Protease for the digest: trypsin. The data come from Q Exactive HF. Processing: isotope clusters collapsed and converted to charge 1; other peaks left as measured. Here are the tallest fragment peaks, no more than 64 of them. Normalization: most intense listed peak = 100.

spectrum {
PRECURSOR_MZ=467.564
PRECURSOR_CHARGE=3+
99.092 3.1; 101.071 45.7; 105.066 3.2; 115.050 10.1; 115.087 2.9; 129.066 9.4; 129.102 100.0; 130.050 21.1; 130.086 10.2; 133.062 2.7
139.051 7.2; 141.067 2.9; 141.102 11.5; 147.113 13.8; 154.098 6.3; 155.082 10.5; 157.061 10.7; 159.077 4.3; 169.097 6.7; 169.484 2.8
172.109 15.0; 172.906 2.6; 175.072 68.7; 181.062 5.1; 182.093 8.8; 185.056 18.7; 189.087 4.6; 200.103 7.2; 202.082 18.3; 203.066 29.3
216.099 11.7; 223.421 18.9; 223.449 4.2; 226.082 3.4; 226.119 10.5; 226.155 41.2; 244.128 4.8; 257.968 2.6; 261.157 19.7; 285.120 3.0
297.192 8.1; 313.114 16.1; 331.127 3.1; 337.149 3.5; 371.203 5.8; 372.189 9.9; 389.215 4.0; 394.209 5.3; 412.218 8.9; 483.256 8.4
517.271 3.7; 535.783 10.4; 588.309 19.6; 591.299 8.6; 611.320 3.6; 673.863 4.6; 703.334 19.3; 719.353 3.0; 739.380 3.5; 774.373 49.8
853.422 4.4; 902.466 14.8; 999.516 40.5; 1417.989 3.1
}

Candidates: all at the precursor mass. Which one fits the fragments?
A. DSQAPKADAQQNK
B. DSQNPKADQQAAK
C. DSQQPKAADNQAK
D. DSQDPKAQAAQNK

Final answer: A, DSQAPKADAQQNK. The b and y ion matches total 12 for A, 4 for B, 4 for C and 6 for D.

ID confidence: secure, 99%
Peak assignments: 129.102: y1-H2O+; 175.072: a2+; 774.373: y7+; 101.071: Imm-Q; 226.155: internal PK; 999.516: y9+; 203.066: b2+; 261.157: y2+; 588.309: y5+; 703.334: y6+; 185.056: b2-H2O+; 313.114: b3-H2O+; 172.109: internal QA-CO; 902.466: y8+; 147.113: y1+; 216.099: internal SQ; 141.102: internal AP-CO; 535.783: y10++; 130.086: y1-NH3+; 372.189: y3-NH3+; 412.218: internal PKAD; 591.299: y11-NH3++; 483.256: internal PKADA; 297.192: internal APK; 200.103: internal QA; 169.097: internal AP; 371.203: y3-H2O+; 244.128: y2-NH3+; 389.215: y3+; 517.271: y4+; 331.127: b3+